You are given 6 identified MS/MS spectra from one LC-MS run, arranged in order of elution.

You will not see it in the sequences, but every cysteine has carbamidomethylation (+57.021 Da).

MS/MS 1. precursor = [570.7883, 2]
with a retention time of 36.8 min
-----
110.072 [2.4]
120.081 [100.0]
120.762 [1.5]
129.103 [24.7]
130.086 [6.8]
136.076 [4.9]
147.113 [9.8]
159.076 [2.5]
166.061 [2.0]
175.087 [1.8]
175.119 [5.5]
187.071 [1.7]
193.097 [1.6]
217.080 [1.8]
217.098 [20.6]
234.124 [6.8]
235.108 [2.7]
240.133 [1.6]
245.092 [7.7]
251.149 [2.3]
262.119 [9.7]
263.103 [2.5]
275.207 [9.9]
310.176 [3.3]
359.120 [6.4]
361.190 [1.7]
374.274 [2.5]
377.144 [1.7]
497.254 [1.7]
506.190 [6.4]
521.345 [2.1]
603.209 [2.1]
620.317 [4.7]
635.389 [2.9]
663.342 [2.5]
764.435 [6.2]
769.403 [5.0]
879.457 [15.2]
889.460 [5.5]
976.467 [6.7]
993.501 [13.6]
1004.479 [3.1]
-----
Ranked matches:
#1 FNDENFVKK | near certain, 99%
Modified residues: none | Mass error: +0.8 ppm | Matched intensity: 73% | Cleavages seen: 8 of 8 | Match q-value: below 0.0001 | From protein: Peptidyl-prolyl cis-trans isomerase (CYP, P21568) | Protein's organism: Solanum lycopersicum
Matched peaks: imm F 120.08, y1-H2O 129.10, y1-NH3 130.09, y1 147.11, a2 234.12, b2-NH3 245.09, b2 262.12, y2 275.21, int NDE 359.12, int NFV 361.19, y3 374.27, b3 377.14, y8++ 497.25, b4 506.19, y4 521.35, b5-NH3 603.21, y5 635.39, y6 764.44, y7 879.46, y8 993.50

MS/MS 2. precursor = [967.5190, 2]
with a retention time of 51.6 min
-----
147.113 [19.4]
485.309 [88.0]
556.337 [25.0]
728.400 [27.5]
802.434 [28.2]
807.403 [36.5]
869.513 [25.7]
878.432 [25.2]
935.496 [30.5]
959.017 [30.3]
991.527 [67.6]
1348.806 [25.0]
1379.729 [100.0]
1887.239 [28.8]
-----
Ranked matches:
#1 ALEQLHDAISKGDAPAVAK | very likely, 90%
Modified residues: none | Mass error: -1.8 ppm | Matched intensity: 80% | Cleavages seen: 8 of 18 | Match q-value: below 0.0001 | From protein: Superoxide dismutase (LOC101256386, A0A3Q7GSL2) | Protein's organism: Solanum lycopersicum
Matched peaks: y1 147.11, y5 485.31, y6 556.34, y8 728.40, y16-NH3++ 802.43, b7 807.40, b8 878.43, precursor-NH3++ 959.02, b9 991.53, y14 1379.73

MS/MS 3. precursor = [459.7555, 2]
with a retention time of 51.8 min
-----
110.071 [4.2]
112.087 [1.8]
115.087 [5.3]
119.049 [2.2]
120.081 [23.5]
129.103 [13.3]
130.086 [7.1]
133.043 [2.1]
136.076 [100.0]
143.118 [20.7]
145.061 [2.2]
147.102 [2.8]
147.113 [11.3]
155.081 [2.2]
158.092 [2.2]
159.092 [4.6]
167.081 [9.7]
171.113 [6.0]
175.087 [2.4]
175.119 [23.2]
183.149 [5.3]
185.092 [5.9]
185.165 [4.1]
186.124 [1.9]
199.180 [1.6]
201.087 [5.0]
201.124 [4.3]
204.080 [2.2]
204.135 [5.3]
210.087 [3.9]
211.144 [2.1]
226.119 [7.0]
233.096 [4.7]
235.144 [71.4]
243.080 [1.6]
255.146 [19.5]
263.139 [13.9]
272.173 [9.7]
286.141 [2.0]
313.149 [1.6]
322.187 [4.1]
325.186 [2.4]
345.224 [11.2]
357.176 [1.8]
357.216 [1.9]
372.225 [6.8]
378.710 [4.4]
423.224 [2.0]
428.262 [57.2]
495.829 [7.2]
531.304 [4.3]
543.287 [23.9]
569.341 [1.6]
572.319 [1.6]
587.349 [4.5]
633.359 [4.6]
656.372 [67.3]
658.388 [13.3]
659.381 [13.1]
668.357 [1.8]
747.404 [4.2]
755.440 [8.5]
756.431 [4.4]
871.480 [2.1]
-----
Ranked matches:
#1 YVLDGVPR | near certain, 99%
Modified residues: none | Mass error: -0.7 ppm | Matched intensity: 59% | Cleavages seen: 6 of 7 | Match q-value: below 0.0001
Matched peaks: imm R-NH3 112.09, imm Y 136.08, y1-NH3 158.09, y1 175.12, a2 235.14, y2-NH3 255.15, b2 263.14, y2 272.17, int LDG 286.14, y4 428.26, y5 543.29, y6 656.37, y7 755.44

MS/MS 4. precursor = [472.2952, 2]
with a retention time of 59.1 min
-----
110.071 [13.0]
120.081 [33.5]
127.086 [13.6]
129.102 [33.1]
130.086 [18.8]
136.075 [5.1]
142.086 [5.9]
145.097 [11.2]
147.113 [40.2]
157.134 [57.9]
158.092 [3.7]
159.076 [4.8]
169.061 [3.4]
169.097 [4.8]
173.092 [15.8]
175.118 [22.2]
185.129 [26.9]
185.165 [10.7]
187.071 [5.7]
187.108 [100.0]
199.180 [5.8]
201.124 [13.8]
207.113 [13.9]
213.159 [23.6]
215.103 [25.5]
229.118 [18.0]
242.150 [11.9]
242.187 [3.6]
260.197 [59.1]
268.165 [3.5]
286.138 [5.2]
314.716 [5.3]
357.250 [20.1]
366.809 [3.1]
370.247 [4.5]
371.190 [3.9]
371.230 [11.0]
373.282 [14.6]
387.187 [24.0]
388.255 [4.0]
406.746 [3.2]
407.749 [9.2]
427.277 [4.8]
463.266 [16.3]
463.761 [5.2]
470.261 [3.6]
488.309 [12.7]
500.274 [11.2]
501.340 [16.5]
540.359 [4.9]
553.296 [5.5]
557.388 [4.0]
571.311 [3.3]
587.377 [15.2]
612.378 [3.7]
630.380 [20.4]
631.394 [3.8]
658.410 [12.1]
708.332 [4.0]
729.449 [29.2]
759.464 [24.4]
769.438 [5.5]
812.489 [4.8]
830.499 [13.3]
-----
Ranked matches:
#1 LATAVDIIK | near certain, 99%
Modified residues: none | Mass error: +0.9 ppm | Matched intensity: 42% | Cleavages seen: 8 of 8 | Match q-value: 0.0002 | From protein: Thioredoxin domain-containing protein (LOC101248038, A0A3Q7HXP5) | Protein's organism: Solanum lycopersicum
Matched peaks: y1-H2O 129.10, y1-NH3 130.09, y1 147.11, a2 157.13, b2 185.13, y2-H2O 242.19, y2 260.20, b3-H2O 268.17, int AVD 286.14, y7-H2O++ 371.23, y3 373.28, int TAVD 387.19, y8-H2O++ 406.75, y4 488.31, b6-H2O 553.30, b6 571.31, y5 587.38, y6 658.41, y7 759.46, y8-H2O 812.49, y8 830.50
Apparently also in the isolation window: DVVELQLK (2+, m/z 472.28): b2 215.10, y3 388.26, y4 501.34, y5 630.38, y6 729.45

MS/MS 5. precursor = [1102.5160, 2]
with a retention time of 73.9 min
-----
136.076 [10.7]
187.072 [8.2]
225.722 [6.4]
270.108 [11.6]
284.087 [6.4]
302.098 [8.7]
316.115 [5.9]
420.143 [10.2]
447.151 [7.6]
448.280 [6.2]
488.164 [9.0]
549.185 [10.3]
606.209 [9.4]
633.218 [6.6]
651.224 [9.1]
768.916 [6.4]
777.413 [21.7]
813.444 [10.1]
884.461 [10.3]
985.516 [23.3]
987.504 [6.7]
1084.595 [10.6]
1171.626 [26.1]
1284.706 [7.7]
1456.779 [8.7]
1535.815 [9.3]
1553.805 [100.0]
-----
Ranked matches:
#1 DGEEGYPGDLSVTATYTLTSK | near certain, 99%
Modified residues: none | Mass error: +0.3 ppm | Matched intensity: 84% | Cleavages seen: 11 of 20 | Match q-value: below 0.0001 | From protein: Aldose 1-epimerase (LOC101253766, A0A3Q7FUJ4) | Protein's organism: Solanum lycopersicum
Matched peaks: imm Y 136.08, int GE 187.07, int PGD 270.11, b3-H2O 284.09, b3 302.10, int GEE 316.12, y4 448.28, b5 488.16, b6-H2O 633.22, b6 651.22, y15++ 777.41, y7 813.44, y8 884.46, y9 985.52, y10 1084.60, y11 1171.63, y12 1284.71, y14 1456.78, y15-H2O 1535.82, y15 1553.81

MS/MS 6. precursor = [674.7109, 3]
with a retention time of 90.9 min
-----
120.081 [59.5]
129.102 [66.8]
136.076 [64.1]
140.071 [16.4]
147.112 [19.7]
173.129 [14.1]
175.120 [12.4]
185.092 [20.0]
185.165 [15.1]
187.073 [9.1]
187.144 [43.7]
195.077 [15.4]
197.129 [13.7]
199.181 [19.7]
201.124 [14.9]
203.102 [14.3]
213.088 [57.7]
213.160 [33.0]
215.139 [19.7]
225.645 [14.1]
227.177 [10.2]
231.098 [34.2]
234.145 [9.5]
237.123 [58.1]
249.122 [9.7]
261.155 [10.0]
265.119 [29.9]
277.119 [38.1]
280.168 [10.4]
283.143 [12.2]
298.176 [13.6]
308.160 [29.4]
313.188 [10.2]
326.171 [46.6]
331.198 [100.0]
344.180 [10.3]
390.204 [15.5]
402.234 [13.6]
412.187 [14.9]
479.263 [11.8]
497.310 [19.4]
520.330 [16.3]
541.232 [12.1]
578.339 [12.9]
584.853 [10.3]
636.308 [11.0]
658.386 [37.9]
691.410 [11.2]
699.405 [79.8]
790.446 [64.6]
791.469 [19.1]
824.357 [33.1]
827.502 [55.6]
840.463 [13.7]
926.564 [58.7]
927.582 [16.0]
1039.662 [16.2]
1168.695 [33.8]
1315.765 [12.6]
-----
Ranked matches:
#1 ETLVTYFELVKPSLAPSK | near certain, 99%
Modified residues: none | Mass error: +1.2 ppm | Matched intensity: 82% | Cleavages seen: 13 of 17 | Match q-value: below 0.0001 | From protein: J domain-containing protein (A0A3Q7FGC1) | Protein's organism: Solanum lycopersicum
Matched peaks: imm F 120.08, y1-H2O 129.10, imm Y 136.08, y1 147.11, int VT-CO 173.13, int PS 185.09, int LV-CO 185.17, int TL-CO 187.14, int TL-H2O 197.13, int VT 201.12, a2 203.10, b2-H2O 213.09, int LV 213.16, int TL 215.14, b2 231.10, y2 234.15, int TY-CO 237.12, int FE-CO 249.12, int TY 265.12, int FE 277.12, int PSL-H2O 280.17, int PSL 298.18, y3-H2O 313.19, b3-H2O 326.17, y3 331.20, b3 344.18, int FEL 390.20, y4 402.23, int TYF 412.19, y5-H2O 497.31, y10++ 520.33, int TYFE 541.23, y11++ 584.85, y12++ 658.39, y7 699.41, y14++ 790.45, y8 827.50, y9 926.56, y10 1039.66, y11 1168.70, y12 1315.77

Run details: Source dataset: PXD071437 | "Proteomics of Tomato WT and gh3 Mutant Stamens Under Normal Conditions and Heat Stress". Taxonomy: Solanum lycopersicum. Proteomes of tomato Micro-Tom wild type and gh3 mutant stamens are compared. Stamens from 10 mm buds were sampled under normal conditions and after 5 days of heat stress. The design tests genotype and heat effects. Experimental condition: strain: Micro-Tom; material: stamens from 10 mm floral buds. Digestion: trypsin. Spectra were acquired on Q Exactive.